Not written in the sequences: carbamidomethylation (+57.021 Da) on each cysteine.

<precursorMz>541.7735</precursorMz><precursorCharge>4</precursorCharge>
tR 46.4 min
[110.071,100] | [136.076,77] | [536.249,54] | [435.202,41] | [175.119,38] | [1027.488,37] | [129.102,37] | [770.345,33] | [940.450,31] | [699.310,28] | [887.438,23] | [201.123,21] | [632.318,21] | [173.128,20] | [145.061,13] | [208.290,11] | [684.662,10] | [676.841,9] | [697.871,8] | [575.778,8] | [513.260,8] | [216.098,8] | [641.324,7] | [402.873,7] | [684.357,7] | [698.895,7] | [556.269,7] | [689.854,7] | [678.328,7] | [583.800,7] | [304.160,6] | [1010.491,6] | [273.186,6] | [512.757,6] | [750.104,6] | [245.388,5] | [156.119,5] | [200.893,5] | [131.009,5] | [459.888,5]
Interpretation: ISGASEKDIVHSGLAYTMER
Conf.: 0.99
Elemental formula: C92H150N26O32S
Matched intensity: 73%
Bond coverage: 11 of 19
Source protein: Glutamate dehydrogenase 1, mitochondrial (GLUD1, P00367)
Residues: 497-516
Species: Homo sapiens
Precursor neutral mass: 2163.065 Da
Residues the ladder does not order: I1-S2, G3-I9, V10-H11
Ions assigned: y1 = 175.12; y2 = 304.16; y3 = 435.20; y4 = 536.25; y5 = 699.31; y6 = 770.35; y8 = 940.45; y9 = 1027.49; y11++ = 632.32; b2 = 201.12; b13++ = 641.32; b14++ = 697.87; a2 = 173.13; SG internal = 145.06; SGA internal = 216.10; immonium H = 110.07; immonium Y = 136.08

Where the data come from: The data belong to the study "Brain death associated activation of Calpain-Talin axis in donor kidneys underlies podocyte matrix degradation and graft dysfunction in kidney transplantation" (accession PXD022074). The sample was sourced from Homo sapiens. Experimental condition: run type: fraction series; material: kidney cortex biopsy, pooled; fraction: gel slice 24. Protein digestion was performed with trypsin. Acquisition was done on Q Exactive HF.